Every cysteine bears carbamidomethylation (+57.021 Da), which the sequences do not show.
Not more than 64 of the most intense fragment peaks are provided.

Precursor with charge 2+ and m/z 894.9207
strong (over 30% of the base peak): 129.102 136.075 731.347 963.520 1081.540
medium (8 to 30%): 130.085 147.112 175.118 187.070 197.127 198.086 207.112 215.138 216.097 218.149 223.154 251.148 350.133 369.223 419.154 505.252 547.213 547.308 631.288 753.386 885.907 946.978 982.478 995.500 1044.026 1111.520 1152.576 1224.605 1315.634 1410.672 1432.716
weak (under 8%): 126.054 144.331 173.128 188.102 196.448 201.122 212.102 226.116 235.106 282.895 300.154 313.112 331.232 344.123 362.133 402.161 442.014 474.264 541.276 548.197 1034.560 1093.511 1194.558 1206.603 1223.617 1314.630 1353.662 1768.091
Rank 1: QSYGELEGTYNSELAK
Posterior probability: 99%
Molecular formula: C77H117N19O30 | Theoretical neutral mass: 1787.8214 Da | Explained intensity: 41% | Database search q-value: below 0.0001 | Source protein: Myotubularin related protein 6 (MTMR6, A0A671WC50) | Location: 635-650 | Protein's organism: Sparus aurata | Observed mass: 1787.827 Da | Residues whose order the peaks leave open: Q1-S2, G4-E5, G8-N11, S12-E13
Interpreted peaks:
y1-H2O: 129.102
immonium Y: 136.075
y9: 982.478
y10: 1111.520
y1: 147.112
y11: 1224.605
prec-H2O++: 885.907
b2: 216.097
y13: 1410.672
int(YGE): 350.133
y1-NH3: 130.085
b4-NH3: 419.154
b5-H2O: 547.213
y2: 218.149
b2-H2O: 198.086
y5: 547.308
y2-NH3: 201.122
b3-NH3: 362.133
y10-H2O: 1093.511
y3: 331.232
int(GEL): 300.154
b5-NH3: 548.197
a2: 188.102
y11-H2O: 1206.603

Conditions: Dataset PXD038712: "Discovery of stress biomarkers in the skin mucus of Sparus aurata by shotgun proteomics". Species: Sparus aurata. Recorded for this sample: material: skin mucus; treatment: hypoxia. The peptides result from digestion with trypsin. The spectra were recorded on Q Exactive.